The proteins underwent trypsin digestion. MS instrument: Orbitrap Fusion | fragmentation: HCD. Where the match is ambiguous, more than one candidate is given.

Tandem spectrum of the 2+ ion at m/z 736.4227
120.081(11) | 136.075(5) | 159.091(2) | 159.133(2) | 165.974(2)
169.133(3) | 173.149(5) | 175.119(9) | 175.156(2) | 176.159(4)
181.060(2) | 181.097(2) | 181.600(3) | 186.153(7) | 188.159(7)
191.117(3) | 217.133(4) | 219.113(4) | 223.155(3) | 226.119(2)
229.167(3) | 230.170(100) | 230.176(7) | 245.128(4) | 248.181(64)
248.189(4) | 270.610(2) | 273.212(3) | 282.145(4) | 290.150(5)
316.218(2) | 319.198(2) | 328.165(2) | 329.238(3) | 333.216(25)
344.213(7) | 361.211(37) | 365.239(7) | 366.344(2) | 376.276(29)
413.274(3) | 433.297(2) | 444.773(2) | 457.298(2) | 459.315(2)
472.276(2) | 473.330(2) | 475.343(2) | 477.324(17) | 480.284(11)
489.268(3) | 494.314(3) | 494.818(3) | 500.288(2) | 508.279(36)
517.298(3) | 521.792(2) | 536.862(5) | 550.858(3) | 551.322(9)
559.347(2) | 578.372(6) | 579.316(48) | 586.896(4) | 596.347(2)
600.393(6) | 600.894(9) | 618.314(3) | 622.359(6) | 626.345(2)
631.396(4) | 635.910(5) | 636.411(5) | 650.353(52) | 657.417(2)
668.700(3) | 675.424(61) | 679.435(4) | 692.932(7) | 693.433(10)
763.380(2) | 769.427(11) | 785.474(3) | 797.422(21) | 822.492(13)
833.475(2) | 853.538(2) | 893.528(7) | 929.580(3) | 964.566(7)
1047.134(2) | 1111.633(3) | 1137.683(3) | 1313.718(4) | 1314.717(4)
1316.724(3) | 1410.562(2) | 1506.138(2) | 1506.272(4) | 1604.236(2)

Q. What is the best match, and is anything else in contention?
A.
  (+229.16)-MFAAFPTTK(+229.16), probability 99%

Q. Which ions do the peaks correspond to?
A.
immonium F: 120.081
internal FA-CO: 191.117
internal FP-CO: 217.133
internal FA: 219.113
cleaved tag: 230.170
internal FP: 245.128
internal FAA: 290.150
a1: 333.216
b1: 361.211
y1: 376.276
y2-H2O: 459.315
y2: 477.324
a2: 480.284
b2: 508.279
a3: 551.322
y3: 578.372
b3: 579.316
a4: 622.359
b4: 650.353
y4-H2O: 657.417
y4: 675.424
a5: 769.427
b5: 797.422
y5: 822.492
y6: 893.528
y7: 964.566
y8: 1111.633